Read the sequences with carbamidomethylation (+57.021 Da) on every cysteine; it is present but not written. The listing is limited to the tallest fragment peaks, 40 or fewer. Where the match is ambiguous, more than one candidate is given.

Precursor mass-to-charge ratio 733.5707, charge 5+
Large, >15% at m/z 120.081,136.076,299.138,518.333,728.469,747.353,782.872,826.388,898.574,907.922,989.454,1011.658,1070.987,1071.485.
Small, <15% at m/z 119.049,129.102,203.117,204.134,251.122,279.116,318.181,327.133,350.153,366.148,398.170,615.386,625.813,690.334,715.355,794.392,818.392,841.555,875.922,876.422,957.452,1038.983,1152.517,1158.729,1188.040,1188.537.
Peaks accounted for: y2 (204.134), y10++ (625.813), y11++ (690.334), y12++ (747.353), y13++ (782.872), y14++ (826.388), y15++ (907.922), y16++ (989.454), y17++ (1070.987), y18++ (1152.517), y19++ (1188.040), b4 (518.333), b5 (615.386), b6 (728.469), b7 (841.555), b8 (898.574), b9 (1011.658), b10 (1158.729), y1-H2O (129.102), y12-CH4SO++ (715.355), y14-CH4SO++ (794.392), y15-CH4SO++ (875.922), y16-CH4SO++ (957.452), y17-CH4SO++ (1038.983), int. FM-CO (251.122), int. FM (279.116), int. YY-CO (299.138), int. GLF (318.181), int. YY (327.133), int. FMA (350.153), int. MAY (366.148), int. AYY (398.170), imm. F (120.081), imm. Y (136.076), y15-CH4SO++ isotope (876.422), y17++ isotope (1071.485), y19++ isotope (1188.537)
Sequence: KYLLPILGLFMAYYYYSANEEFRPEM[Oxidation]LQGK (secure)
Modified residues: oxidation on M26; Elemental formula: C174H255N37O46S2; Share of listed intensity explained: 97%; Bonds covered: 18 of 29; Taxon: Homo sapiens; Measured neutral mass: 3662.817 Da; Stretches of unproven order: K1-L4, E21-Q28, G29-K30

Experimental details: The sample was taken from Homo sapiens. Proteins were cut into peptides with trypsin. Note that fragmentation was by HCD.